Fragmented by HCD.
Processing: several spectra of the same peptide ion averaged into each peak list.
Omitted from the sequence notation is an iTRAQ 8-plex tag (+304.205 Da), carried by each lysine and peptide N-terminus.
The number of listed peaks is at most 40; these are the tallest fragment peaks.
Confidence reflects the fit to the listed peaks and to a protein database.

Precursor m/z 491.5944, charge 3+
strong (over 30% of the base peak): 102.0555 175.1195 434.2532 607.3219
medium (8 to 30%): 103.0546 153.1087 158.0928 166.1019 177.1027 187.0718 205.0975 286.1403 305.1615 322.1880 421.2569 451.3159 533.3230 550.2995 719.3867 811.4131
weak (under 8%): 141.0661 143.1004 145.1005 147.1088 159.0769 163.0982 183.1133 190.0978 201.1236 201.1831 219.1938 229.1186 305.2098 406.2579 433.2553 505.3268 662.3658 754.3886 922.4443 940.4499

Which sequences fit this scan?
EVEGFGEVFR
How sure: confident

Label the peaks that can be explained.
imm E 102.0555, y1-NH3 158.0928, internal EG-CO 159.0769, y1 175.1195, internal GF-CO 177.1027, internal EG 187.0718, internal VE-CO 201.1236, internal GF 205.0975, internal VE 229.1186, internal VEG 286.1403, y2-NH3 305.1615, intact tag 305.2098, y2 322.1880, a1 406.2579, y3 421.2569, b1 434.2532, a2 505.3268, b2 533.3230, y4 550.2995, y5 607.3219, b3 662.3658, b4 719.3867, y6 754.3886, y7 811.4131, y8-H2O 922.4443, y8 940.4499

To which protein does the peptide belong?
Molybdenum cofactor biosynthesis protein B (moaB, P0AEZ9), residues 98 to 107.